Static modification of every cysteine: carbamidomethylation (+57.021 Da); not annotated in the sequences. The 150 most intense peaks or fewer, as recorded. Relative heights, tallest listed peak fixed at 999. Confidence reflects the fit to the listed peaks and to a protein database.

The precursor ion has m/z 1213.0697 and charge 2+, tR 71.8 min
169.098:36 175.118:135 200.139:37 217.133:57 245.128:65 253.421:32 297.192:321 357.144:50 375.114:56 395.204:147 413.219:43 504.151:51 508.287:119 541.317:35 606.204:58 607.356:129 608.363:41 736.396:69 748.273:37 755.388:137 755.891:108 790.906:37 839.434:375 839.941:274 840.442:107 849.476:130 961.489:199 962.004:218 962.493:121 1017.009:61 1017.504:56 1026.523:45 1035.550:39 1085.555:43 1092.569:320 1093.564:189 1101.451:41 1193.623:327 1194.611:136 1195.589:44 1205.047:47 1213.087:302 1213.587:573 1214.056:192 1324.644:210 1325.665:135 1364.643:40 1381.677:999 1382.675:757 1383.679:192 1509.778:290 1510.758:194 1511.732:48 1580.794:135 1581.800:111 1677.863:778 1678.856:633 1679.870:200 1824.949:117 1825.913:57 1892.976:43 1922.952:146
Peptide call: GSDKDPFPAEGMTGGEIEVLGYR
ID confidence: 98%
Bond coverage: 13 of 22; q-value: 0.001; Precursor neutral mass: 2424.125 Da
Ions assigned: 1381.677 (y13) | 1382.675 (y13 13C) | 1193.623 (y11) | 1092.569 (y10) | 1324.644 (y12) | 961.489 (y8-17) | 1383.679 (y13 13C2) | 1093.564 (y10 13C) | 395.204 (y3) | 1922.952 (y18) | 175.118 (y1) | 849.476 (y7) | 607.356 (y5) | 962.493 (y8-17 13C) | 508.287 (y4) | 736.396 (y6) | 245.128 (internal-PF) | 1825.913 (y17) | 217.133 (internal-PF-28) | 413.219 (internal-PFPA) | 608.363 (y5 13C) | 1364.643 (y13-17) | 1035.550 (y9) | 169.098 (internal-PA)

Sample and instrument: Taxonomy: Hyphomicrobium sp. MC8b. Sample conditions: strain: MC8b; material: cells; medium: mineral minimal medium; time: exponential phase; genome: PRJEB40967. Proteins were subjected to digestion with trypsin. The peptides were measured on Q Exactive HF.